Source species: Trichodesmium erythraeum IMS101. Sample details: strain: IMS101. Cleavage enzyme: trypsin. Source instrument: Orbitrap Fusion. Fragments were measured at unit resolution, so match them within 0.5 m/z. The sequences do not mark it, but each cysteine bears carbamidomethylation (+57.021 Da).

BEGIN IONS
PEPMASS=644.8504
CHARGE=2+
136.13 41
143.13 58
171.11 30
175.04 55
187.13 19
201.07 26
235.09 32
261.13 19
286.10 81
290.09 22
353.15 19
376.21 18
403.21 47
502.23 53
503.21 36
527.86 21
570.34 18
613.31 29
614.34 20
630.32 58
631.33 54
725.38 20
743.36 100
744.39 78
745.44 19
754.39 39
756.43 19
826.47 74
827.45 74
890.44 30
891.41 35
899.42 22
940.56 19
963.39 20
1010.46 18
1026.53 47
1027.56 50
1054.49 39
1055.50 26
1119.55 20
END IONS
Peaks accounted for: 175.04 is y1+ +R, 290.09 is y2+ +D, 403.21 is y3+ +L, 502.23 is y4+ +V, 630.32 is y5+ +Q, 743.36 is y6+ +L, 890.44 is y7+ +M(+15.99), 171.11 is b2+ +GL, 286.10 is b3+ +D, 613.31 is y5-NH3+, 725.38 is y6-H2O+, 143.13 is a2+
Putative IDs:
1. GLDLM(+15.99)LQVLDR (firm, 99%)
Elemental formula: C55H97N15O18S
Error: +0.4 ppm
Matched intensity: 39%
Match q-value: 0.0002
Protein's organism: Trichodesmium erythraeum
Order not shown by the fragments: G1-L2